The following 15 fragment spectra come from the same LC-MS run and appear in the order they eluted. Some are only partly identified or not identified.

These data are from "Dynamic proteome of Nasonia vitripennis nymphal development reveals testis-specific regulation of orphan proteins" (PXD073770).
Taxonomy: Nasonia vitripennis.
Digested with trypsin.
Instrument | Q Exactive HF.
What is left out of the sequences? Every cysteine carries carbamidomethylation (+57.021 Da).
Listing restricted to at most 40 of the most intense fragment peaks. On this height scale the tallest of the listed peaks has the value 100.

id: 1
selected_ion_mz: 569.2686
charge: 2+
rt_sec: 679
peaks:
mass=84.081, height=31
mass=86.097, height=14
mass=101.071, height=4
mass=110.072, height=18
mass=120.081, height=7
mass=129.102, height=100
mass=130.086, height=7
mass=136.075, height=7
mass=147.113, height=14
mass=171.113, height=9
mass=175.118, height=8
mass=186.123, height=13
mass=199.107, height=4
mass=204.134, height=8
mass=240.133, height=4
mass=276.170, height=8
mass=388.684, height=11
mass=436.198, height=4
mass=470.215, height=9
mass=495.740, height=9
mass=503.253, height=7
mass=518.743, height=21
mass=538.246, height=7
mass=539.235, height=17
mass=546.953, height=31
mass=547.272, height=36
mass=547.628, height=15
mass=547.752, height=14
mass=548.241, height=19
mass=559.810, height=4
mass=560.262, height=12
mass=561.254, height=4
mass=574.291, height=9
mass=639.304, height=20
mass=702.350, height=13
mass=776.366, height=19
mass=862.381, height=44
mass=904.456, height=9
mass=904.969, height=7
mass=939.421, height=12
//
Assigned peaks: 147.113 is y1 | 204.134 is y2 | 639.304 is y6 | 776.366 is y7 | 388.684 is y7++ | 939.421 is y8 | 470.215 is y8++ | 518.743 is y9++ | 199.107 is b2 | 129.102 is y1-H2O | 130.086 is y1-NH3 | 186.123 is y2-H2O | 538.246 is b5-H2O | 171.113 is a2 | 560.262 is precursor-H2O++ | 84.081 is immonium K-NH3 | 101.071 is immonium Q | 110.072 is immonium H | 136.075 is immonium Y
Candidate: TPYHGVEQGK with a sodium ion in place of a proton (+21.982 Da); the site is not settled (good)

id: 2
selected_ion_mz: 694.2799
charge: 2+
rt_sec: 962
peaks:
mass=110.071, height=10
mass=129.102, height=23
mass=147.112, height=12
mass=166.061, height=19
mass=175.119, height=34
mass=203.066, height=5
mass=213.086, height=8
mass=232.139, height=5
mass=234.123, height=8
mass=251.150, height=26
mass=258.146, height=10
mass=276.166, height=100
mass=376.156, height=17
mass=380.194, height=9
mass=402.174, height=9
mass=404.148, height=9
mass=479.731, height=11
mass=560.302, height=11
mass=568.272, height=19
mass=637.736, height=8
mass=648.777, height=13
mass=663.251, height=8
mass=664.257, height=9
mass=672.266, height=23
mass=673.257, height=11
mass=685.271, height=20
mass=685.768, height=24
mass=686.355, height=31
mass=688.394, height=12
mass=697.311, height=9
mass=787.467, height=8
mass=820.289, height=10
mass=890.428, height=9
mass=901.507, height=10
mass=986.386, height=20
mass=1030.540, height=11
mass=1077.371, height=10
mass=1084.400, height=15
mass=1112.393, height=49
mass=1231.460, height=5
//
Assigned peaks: 175.119 is y1 | 276.166 is y2 | 568.272 is y4 | 697.311 is y5 | 986.386 is y7 | 637.736 is y9++ | 251.150 is b2 | 402.174 is b3 | 820.289 is b6 | 1112.393 is b8 | 1084.400 is a8 | 685.271 is precursor-H2O++ | 685.768 is precursor-NH3++ | 110.071 is immonium H
Candidate: IHECEEYETR with a sodium ion in place of a proton (+21.982 Da) (unlocalised) (good)
Protein match: Uncharacterized protein (100118565, A0A7M6UW47)
Position in protein: 324-333

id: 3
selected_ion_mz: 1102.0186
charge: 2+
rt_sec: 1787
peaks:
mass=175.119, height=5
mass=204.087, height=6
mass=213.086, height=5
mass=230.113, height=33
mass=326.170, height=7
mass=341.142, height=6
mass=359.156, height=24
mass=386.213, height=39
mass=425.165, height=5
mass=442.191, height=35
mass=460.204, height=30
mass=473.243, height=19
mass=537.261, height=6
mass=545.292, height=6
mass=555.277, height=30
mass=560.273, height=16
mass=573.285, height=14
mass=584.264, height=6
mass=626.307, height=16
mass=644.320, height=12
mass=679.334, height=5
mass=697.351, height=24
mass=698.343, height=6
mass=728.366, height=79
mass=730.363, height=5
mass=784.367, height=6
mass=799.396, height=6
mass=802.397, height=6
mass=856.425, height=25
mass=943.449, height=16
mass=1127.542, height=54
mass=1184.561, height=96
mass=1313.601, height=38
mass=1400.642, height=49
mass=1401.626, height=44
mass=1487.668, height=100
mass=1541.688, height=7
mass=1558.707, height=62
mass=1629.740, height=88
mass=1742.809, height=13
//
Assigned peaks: 175.119 is y1 | 386.213 is y3 | 473.243 is y4 | 560.273 is y5 | 728.366 is y7 | 799.396 is y8 | 856.425 is y9 | 943.449 is y10 | 1127.542 is y12 | 1184.561 is y13 | 1313.601 is y14 | 1400.642 is y15 | 1487.668 is y16 | 1558.707 is y17 | 1629.740 is y18 | 1742.809 is y19 | 230.113 is b2 | 359.156 is b3 | 460.204 is b4 | 573.285 is b5 | 644.320 is b6 | 802.397 is b8 | 584.264 is y13-NH3++ | 1541.688 is y17-NH3 | 213.086 is b2-NH3 | 341.142 is b3-H2O | 442.191 is b4-H2O | 555.277 is b5-H2O | 626.307 is b6-H2O | 697.351 is b7-H2O | 698.343 is b7-NH3 | 545.292 is a5
Candidate: TQETIAASSEGPSSGAPASSPNR selected as M+1 (firm)
Protein match: DNA replication licensing factor MCM4 (A0A7M7G9M3)
Position in protein: 54-76

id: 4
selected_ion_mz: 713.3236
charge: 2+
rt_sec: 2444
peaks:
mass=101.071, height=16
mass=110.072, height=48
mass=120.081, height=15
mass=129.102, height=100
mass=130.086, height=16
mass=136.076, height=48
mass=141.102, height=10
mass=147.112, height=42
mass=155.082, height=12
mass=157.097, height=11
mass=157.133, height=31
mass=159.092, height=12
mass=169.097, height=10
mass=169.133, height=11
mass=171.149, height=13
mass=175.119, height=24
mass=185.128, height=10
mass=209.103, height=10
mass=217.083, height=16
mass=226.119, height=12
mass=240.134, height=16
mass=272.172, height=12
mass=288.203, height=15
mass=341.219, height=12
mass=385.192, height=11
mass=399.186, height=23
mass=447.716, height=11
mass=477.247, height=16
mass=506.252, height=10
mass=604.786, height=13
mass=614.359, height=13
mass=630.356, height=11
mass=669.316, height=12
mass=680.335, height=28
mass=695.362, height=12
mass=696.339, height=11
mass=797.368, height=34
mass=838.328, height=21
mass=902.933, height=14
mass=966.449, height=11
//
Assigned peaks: 147.112 is y1 | 477.247 is y4 | 838.328 is y7 | 966.449 is y8 | 604.786 is y10++ | 217.083 is b2 | 129.102 is y1-H2O | 130.086 is y1-NH3 | 159.092 is immonium W
Candidate: TDLEKMDDSGWK selected as M+1 (good)
Protein match: RNA helicase (100119050, A0A7M7TBZ7)
Position in protein: 21-32

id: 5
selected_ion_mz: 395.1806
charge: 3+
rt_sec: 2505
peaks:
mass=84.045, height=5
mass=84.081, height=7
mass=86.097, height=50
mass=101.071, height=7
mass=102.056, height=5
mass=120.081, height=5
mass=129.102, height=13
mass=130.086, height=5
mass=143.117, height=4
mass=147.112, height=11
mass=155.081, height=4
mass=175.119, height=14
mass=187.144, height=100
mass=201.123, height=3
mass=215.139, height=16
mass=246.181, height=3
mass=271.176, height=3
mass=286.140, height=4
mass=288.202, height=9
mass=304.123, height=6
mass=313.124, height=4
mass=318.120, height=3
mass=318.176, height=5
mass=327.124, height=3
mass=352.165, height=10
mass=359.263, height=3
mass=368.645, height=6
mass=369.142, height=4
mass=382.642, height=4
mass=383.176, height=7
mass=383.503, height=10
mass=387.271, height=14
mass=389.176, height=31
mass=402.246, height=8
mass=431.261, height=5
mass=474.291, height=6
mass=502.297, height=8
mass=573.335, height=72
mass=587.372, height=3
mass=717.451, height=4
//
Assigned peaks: 175.119 is y1 | 288.202 is y2 | 402.246 is y3 | 352.165 is y9+++ | 286.140 is b3 | 271.176 is y2-NH3 | 102.056 is a1 | 389.176 is precursor-H2O+++ | 84.045 is immonium E-H2O | 86.097 is immonium L/I
Candidate: EGVLSEENLR, carrying a calcium ion in place of two protons (+37.947 Da) at an undetermined site (speculative)

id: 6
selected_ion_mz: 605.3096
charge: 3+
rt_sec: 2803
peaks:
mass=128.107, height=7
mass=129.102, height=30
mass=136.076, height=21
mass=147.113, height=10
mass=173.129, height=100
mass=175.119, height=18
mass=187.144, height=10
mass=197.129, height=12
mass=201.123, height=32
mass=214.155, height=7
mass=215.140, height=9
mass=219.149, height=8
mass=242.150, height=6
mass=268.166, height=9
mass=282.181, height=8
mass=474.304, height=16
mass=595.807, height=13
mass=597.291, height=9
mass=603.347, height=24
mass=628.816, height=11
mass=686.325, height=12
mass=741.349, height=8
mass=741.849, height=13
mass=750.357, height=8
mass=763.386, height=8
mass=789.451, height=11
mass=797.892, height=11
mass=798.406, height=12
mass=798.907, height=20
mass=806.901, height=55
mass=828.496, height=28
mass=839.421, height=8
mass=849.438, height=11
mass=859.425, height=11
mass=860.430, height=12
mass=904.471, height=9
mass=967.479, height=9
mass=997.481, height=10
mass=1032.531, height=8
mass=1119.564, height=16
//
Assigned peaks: 175.119 is y1 | 474.304 is y4 | 603.347 is y5 | 789.451 is y7 | 904.471 is y8 | 1032.531 is y9 | 1119.564 is y10 | 628.816 is y11++ | 686.325 is y12++ | 750.357 is y13++ | 806.901 is y14++ | 201.123 is b2 | 741.349 is y13-H2O++ | 741.849 is y13-NH3++ | 797.892 is y14-H2O++ | 173.129 is a2 | 214.155 is int IQ-CO | 242.150 is int IQ
Candidate: TVIQDHSQDSVESVLR selected as M+1 (firm)
Protein match: THO complex subunit 5 (100123658, A0A7M7G8L1)
Position in protein: 470-485

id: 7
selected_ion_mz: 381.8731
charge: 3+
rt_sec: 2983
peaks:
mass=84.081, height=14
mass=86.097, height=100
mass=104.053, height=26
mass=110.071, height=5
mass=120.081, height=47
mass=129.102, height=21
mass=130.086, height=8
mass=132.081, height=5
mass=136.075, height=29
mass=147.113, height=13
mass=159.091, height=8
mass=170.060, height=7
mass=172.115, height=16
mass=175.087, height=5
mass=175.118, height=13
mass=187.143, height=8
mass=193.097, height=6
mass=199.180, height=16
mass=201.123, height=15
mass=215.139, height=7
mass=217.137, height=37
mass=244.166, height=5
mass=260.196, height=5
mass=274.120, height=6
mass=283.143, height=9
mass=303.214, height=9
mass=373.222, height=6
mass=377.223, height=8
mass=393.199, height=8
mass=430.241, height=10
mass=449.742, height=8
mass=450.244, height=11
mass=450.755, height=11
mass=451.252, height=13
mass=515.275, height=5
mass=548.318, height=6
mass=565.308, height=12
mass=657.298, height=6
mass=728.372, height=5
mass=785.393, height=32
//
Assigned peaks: 147.113 is y1 | 303.214 is y2 | 565.308 is y4 | 728.372 is y5 | 785.393 is y6 | 393.199 is y6++ | 449.742 is y7++ | 129.102 is y1-H2O | 130.086 is y1-NH3 | 217.137 is a2 | 84.081 is immonium K-NH3 | 86.097 is immonium L/I | 104.053 is immonium M | 120.081 is immonium F | 136.075 is immonium Y | 450.244 is y7++ isotope
Candidate: MIIGYFDRK selected as M+1 (firm)

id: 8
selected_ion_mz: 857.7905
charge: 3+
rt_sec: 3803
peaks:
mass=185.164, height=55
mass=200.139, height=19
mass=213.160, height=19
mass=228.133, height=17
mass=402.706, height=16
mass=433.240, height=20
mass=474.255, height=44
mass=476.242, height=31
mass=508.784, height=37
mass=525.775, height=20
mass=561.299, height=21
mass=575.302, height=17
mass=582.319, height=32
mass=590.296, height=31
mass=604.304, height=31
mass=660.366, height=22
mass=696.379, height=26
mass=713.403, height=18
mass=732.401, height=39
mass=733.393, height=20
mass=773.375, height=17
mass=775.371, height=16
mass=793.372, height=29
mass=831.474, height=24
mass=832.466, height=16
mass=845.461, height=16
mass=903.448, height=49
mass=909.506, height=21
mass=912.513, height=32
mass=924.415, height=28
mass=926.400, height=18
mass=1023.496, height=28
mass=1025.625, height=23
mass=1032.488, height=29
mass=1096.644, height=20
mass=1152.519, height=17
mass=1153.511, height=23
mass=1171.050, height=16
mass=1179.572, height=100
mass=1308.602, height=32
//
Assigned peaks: 604.304 is y5 | 732.401 is y6 | 831.474 is y7 | 773.375 is y14++ | 912.513 is b8 | 1096.644 is b10
Candidate: IRTLIDEAIAGN[Deamidated]DQDLVKTEAQR selected as M+1 (tentative); else IRTLIDEAIAGNDQDLVKTEAQR selected as M+2 (speculative); else IRTLIDEAIAGNDQ[Deamidated]DLVKTEAQR selected as M+1 (speculative)
Either deamidation, or the instrument picked a heavier isotope.
Protein match: serine--tRNA ligase (100114394, A0A7M7G4X7)
Position in protein: 108-130

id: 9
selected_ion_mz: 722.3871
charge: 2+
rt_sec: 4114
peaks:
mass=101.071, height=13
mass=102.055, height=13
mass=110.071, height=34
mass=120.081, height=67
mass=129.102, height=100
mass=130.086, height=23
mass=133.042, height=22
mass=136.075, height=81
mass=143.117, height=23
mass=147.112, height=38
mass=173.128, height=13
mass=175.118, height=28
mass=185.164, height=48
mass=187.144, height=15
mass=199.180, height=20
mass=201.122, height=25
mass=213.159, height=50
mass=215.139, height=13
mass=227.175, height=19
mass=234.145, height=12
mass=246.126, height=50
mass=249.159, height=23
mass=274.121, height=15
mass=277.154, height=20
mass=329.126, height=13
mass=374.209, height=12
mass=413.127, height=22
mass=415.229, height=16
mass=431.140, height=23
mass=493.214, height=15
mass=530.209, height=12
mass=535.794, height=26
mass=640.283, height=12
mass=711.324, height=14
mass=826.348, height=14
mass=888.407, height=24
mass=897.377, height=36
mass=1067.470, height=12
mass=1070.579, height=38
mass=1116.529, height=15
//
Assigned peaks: 147.112 is y1 | 888.407 is y8 | 1116.529 is y10 | 213.159 is b2 | 129.102 is y1-H2O | 130.086 is y1-NH3 | 185.164 is a2 | 102.055 is immonium E | 136.075 is immonium Y
Candidate: VLIDIGTGYYAEK selected as M+2 (fair)

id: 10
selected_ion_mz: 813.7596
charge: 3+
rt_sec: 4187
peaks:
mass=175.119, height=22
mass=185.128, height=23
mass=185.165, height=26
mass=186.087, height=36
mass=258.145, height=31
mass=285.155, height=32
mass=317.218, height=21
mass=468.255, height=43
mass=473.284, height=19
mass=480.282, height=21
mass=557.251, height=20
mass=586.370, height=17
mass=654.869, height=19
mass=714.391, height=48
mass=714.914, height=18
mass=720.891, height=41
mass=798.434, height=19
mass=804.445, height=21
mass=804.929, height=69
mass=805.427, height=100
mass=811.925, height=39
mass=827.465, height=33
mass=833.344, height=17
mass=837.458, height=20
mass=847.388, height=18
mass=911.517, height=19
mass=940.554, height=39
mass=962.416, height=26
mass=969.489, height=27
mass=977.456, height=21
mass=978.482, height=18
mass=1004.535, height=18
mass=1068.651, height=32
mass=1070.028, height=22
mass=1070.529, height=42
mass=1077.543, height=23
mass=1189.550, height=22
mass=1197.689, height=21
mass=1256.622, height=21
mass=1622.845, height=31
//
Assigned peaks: 175.119 is y1 | 473.284 is y4 | 586.370 is y5 | 969.489 is y8 | 1070.529 is y9 | 1256.622 is y10 | 1622.845 is y14 | 811.925 is y14++ | 1077.543 is y19++ | 186.087 is b2 | 285.155 is b3
Candidate: NAVM[Oxidation]NAAKPGVLWTDMHLLANR selected as M+1 (good)

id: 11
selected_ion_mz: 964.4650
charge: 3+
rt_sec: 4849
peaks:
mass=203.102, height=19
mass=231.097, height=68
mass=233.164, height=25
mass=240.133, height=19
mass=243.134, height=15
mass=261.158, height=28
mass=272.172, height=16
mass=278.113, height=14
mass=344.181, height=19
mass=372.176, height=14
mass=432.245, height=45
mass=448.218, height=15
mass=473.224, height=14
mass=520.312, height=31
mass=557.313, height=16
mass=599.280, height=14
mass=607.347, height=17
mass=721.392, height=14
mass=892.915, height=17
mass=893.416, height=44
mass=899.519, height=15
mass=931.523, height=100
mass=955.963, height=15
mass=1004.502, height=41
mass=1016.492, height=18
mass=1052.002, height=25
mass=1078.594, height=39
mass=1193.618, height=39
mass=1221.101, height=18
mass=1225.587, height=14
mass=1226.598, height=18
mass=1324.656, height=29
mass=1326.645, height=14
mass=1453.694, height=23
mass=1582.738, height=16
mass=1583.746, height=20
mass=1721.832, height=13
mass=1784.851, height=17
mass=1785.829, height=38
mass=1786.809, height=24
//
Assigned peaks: 1004.502 is y9 | 955.963 is y17++ | 261.158 is b2 | 893.416 is b7 | 233.164 is a2
Candidate: LFFQNENSPISPM[Oxidation]HDIPLFADEANK selected as M+1 (tentative)

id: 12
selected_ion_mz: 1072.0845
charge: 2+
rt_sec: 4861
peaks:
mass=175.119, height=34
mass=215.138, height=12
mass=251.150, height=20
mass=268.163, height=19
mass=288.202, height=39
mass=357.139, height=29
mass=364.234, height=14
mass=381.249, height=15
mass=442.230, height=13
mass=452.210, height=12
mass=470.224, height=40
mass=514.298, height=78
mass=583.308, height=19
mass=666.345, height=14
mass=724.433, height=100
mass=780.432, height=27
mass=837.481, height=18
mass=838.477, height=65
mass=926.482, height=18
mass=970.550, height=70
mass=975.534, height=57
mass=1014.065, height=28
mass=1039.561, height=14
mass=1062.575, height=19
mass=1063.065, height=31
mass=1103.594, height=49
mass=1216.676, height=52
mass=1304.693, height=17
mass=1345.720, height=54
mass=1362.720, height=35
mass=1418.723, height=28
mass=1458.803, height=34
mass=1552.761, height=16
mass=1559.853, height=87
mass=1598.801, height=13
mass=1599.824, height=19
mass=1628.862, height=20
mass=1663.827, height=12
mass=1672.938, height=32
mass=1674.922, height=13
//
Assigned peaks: 175.119 is y1 | 288.202 is y2 | 514.298 is y4 | 724.433 is y6 | 838.477 is y7 | 975.534 is y8 | 1103.594 is y9 | 1216.676 is y10 | 1345.720 is y11 | 1458.803 is y12 | 1559.853 is y13 | 780.432 is y13++ | 1672.938 is y14 | 970.550 is y17++ | 1014.065 is y18++ | 357.139 is b4 | 470.224 is b5 | 583.308 is b6 | 926.482 is b9 | 1039.561 is b10 | 1304.693 is b12 | 1418.723 is b13 | 1628.862 is b15 | 452.210 is b5-H2O | 666.345 is b7-H2O | 442.230 is a5 | 1062.575 is precursor-H2O++ | 1063.065 is precursor-NH3++ | 215.138 is int IT | 268.163 is int PGL | 381.249 is int PGLI
Candidate: DSPGLITLELQHNPLPEIR selected as M+1 (firm)
Protein match: Uncharacterized protein (A0A7M7QQB5)
Position in protein: 146-164

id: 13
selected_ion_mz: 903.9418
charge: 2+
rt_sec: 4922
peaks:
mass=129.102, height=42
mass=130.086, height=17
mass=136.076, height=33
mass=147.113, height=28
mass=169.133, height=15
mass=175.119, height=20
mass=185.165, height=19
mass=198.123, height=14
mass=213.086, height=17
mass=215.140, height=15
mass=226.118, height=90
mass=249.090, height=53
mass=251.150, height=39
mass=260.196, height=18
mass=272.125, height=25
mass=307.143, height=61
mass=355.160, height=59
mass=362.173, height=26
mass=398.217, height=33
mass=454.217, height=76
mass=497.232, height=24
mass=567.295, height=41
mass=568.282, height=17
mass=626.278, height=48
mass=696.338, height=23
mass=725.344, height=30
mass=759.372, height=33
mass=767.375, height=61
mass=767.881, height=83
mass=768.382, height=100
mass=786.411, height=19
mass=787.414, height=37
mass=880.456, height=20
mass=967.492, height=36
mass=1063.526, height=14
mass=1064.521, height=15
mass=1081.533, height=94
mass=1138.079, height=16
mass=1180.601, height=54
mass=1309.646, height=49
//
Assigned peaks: 147.113 is y1 | 307.143 is y2 | 567.295 is y4 | 696.338 is y5 | 767.375 is y6 | 880.456 is y7 | 967.492 is y8 | 1081.533 is y9 | 1180.601 is y10 | 1309.646 is y11 | 767.881 is y13++ | 272.125 is b3 | 497.232 is b5 | 626.278 is b6 | 725.344 is b7 | 130.086 is y1-NH3 | 1063.526 is y9-H2O | 759.372 is y13-NH3++ | 129.102 is a2 | 198.123 is int PQ-CO | 213.086 is int DP | 226.118 is int PQ | 355.160 is int PQE | 768.382 is y13++ isotope | 1064.521 is y9-H2O isotope
Candidate: VGDPQEVNSIAELFCK selected as M+1 (firm)
Protein match: Fatty acid synthase (100121447, A0A7M7GC03)
Position in protein: 325-340

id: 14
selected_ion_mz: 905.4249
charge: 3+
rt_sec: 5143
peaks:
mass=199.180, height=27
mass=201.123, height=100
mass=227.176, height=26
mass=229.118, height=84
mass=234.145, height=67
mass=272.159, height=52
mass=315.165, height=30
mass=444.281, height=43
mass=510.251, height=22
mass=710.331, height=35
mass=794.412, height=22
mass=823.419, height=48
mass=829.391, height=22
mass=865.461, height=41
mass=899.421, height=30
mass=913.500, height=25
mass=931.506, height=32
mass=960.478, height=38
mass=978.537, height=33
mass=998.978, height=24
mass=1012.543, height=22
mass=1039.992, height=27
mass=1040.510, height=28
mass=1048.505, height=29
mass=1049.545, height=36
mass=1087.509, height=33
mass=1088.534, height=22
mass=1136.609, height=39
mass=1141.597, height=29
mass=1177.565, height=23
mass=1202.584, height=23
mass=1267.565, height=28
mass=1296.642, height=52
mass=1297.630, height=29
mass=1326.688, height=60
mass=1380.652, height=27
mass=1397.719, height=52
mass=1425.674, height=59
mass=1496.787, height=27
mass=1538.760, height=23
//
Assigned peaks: 234.145 is y2 | 510.251 is y4 | 710.331 is y6 | 823.419 is y7 | 960.478 is y8 | 1088.534 is y9 | 1202.584 is y10 | 998.978 is y17++ | 1048.505 is y18++ | 1177.565 is y20++ | 229.118 is b2 | 1267.565 is b11 | 1380.652 is b12 | 1039.992 is y18-NH3++ | 201.123 is a2 | 899.421 is precursor-NH3+++
Candidate: DLMEEVDHLNALMNQHLAEFESK selected as M+1 (firm)
Protein match: Laminin subunit beta-2 (100123956, A0A7M7H7N2)
Position in protein: 1775-1797

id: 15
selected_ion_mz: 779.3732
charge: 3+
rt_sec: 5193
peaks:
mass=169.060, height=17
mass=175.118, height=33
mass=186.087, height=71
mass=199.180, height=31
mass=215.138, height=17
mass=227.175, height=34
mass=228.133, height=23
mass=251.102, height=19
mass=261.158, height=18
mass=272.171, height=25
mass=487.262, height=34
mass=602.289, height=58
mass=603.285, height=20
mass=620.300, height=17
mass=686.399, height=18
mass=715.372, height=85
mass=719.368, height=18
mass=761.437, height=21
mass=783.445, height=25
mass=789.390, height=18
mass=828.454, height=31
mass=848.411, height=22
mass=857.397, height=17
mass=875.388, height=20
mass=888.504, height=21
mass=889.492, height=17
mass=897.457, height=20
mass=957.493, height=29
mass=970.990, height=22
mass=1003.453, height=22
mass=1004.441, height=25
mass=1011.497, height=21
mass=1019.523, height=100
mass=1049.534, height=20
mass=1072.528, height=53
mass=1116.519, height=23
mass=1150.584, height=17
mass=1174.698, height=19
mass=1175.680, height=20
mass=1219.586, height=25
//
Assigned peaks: 175.118 is y1 | 272.171 is y2 | 487.262 is y4 | 602.289 is y5 | 715.372 is y6 | 828.454 is y7 | 957.493 is y8 | 1072.528 is y9 | 1219.586 is y10 | 875.388 is b8 | 1003.453 is b9 | 1116.519 is b10
Candidate: DSTAGKEWQLFDELLDNTPR selected as M+1 (fair); else DSTAGKEWQ[Deamidated]LFDELLDNTPR (speculative)
Either deamidation, or the instrument picked a heavier isotope.
Protein match: Xylulose kinase (100120639, A0A7M7HER1)
Position in protein: 348-367